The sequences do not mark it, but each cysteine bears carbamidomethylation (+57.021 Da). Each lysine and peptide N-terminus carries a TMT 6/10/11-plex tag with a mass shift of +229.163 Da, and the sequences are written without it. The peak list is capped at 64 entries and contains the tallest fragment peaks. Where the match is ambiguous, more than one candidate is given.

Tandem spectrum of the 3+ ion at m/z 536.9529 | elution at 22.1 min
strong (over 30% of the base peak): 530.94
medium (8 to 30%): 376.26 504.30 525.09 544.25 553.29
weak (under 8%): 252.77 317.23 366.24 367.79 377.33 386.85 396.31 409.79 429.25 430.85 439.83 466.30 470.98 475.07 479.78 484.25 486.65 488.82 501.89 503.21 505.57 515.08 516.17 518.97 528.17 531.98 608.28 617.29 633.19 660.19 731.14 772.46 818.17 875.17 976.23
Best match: MNGQASGTEQK
Estimated probability: 99%
Lower-ranked matches: none
Calculated mass: 1607.8343 Da
Mass error: +1.6 ppm
Bond coverage: 5 of 10
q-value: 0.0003
From protein: Protein AF1q (Mllt11, P97783)
Protein positions: 49-59
Organism: Mus musculus
Marked peaks:
m/z 376.26: y1
m/z 377.33: y1 iso1
m/z 396.31: y5 2+
m/z 409.79: b6 2+
m/z 429.25: b7-H2O 2+
m/z 439.83: y6 2+
m/z 479.78: b8-H2O 2+
m/z 488.82: b8 2+
m/z 504.30: y2
m/z 530.94: precursor-H2O 3+
m/z 544.25: b9-H2O 2+
m/z 553.29: b9 2+
m/z 608.28: b10-H2O 2+
m/z 617.29: b10 2+
m/z 633.19: y3
m/z 731.14: b5
m/z 818.17: b6

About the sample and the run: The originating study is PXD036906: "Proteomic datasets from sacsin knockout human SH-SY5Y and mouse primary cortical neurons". The sample was sourced from Mus musculus. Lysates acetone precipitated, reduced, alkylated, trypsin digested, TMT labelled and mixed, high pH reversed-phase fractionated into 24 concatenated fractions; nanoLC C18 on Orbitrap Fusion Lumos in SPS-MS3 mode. Protease: trypsin. The peptide ions were fragmented by CID. Low-resolution MS/MS; allow 0.5 m/z on fragment masses.